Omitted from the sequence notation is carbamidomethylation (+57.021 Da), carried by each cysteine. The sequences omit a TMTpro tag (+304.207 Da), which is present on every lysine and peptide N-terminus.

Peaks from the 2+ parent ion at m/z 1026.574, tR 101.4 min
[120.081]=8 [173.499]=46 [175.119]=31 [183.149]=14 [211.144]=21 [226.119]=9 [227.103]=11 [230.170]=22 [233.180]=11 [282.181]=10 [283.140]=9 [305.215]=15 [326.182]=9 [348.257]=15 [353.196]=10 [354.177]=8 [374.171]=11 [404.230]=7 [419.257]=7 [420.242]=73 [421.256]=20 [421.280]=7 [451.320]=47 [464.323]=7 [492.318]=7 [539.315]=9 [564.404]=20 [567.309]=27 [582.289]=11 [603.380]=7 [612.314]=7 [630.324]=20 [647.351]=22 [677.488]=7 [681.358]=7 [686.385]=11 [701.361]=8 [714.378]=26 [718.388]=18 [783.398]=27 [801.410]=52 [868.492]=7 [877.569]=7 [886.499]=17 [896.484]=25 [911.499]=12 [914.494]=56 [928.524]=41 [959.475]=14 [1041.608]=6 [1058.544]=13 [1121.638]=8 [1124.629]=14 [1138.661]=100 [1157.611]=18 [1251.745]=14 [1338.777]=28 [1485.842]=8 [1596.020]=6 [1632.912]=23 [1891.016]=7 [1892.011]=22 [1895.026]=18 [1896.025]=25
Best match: DFFSLPLPLAPEFVR (0.99)
Modified residues: only the fixed ones
Elemental formula: C94[13C]7H151N19[15N]2O24
Protein: BMP/retinoic acid-inducible neural-specific protein 2 (Brinp2, Q8K1M8)
Position in protein: 106-120
Observed mass: 2051.133 Da
Order not fixed by the main ion series: P8-L9, P11-E12, F13-V14
Peaks accounted for:
  120.08 imm(F)
  175.12 y1
  183.15 int(LP-CO)
  211.14 int(LP)
  227.10 int(PE)
  282.18 int(PLA)
  305.22 tag ion
  374.17 int(PEF)
  404.23 y3-NH3
  420.24 b1
  421.26 y3
  421.28 int(LPLP)
  492.32 int(PLPLA)
  539.32 a2
  567.31 b2
  630.32 y5-NH3
  647.35 y5
  686.39 a3
  701.36 y6-NH3
  714.38 b3
  718.39 y6
  783.40 b4-H2O
  801.41 b4
  886.50 a5
  896.48 b5-H2O
  911.50 y8-NH3
  914.49 b5
  928.52 y8
  1041.61 y9
  1121.64 y10-NH3
  1124.63 b7
  1138.66 y10
  1251.75 y11
  1338.78 y12
  1485.84 y13
  1632.91 y14

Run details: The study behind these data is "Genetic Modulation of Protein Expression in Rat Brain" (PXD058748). The sample originates from Rattus norvegicus. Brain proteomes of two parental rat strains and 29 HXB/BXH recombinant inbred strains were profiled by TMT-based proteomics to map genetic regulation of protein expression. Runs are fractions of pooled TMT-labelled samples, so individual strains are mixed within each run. Recorded for this sample: material: whole brain. The enzyme used for digestion was trypsin. Spectra were acquired by HCD fragmentation; the instrument was Orbitrap Fusion.